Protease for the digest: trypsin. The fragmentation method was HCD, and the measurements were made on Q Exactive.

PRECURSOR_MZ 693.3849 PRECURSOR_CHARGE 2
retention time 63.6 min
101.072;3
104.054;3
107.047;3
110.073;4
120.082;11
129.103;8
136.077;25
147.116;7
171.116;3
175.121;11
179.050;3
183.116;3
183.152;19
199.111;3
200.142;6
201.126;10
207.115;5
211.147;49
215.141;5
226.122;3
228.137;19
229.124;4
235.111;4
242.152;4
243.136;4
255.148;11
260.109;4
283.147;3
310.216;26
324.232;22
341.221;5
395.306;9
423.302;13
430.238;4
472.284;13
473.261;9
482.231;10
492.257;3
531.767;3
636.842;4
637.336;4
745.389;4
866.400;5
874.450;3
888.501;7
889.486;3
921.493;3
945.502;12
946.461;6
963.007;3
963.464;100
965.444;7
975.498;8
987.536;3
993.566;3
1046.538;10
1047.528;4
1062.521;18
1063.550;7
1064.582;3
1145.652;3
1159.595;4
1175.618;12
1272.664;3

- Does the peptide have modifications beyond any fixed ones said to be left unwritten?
  No.

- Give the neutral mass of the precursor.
  A neutral mass of 1384.755 Da follows from (m/z − 1.00728) × 2.

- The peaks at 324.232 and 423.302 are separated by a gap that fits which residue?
  The spacing comes out at 99.070. That corresponds to valine (V), residue mass 99.068.

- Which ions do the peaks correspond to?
  175.121: y1; 866.400: y7; 963.464: y8; 482.231: y8++; 1062.521: y9; 531.767: y9++; 1175.618: y10; 1272.664: y11; 636.842: y11++; 211.147: b2; 324.232: b3; 423.302: b4; 183.152: a2; 395.306: a4; 171.116: internal PT-CO; 199.111: internal PT; 310.216: internal PIV; 101.072: imm. Q; 120.082: imm. F

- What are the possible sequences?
  IPIVPTAEFQDR (99%)

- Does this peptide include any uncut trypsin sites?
  Count: 0.

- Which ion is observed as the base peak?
  The peak at m/z 963.464 is the ion y8, which here means the last 8 residues (PTAEFQDR), charge 1+.